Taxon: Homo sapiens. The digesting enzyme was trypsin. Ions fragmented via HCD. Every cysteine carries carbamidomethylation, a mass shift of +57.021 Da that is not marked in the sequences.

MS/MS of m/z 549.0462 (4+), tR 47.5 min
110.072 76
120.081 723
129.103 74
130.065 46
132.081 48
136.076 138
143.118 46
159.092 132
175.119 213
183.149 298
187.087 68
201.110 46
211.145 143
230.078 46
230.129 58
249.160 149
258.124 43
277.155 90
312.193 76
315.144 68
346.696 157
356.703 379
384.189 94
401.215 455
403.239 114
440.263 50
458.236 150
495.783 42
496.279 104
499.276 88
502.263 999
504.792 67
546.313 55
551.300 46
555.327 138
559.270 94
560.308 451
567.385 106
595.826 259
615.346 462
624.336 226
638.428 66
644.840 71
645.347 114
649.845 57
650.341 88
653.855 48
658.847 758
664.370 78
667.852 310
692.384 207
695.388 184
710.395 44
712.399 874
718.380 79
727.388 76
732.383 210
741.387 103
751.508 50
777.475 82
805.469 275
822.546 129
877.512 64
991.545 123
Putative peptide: ERGLVHIWQAGSFPITPER
Match confidence: near certain, 99%
Other contenders: none close
Modifications: none
Chemical formula: C100H153N29O27
Precursor neutral mass: 2192.156 Da
Order not fixed by the main ion series: E1-V5, P17-E18
Peak assignments: {"y1": 175.119, "y3": 401.215, "y3^2": 201.110, "y4": 502.263, "y5": 615.346, "y6": 712.399, "y6^2": 356.703, "b5": 555.327, "b6": 692.384, "b6^2": 346.696, "b7": 805.469, "b7^2": 403.239, "b8": 991.545, "b8^2": 496.279, "b9^2": 560.308, "b10^2": 595.826, "b11^2": 624.336, "b12^2": 667.852, "b13^2": 741.387, "y3-17": 384.189, "b9-18^2": 551.300, "b12-18^2": 658.847, "b13-18^2": 732.383, "a7": 777.475, "internal-PI-28": 183.149, "internal-PI": 211.145, "internal-PIT": 312.193, "internal-WQ": 315.144, "imm H": 110.072, "imm F": 120.081, "imm W": 159.092}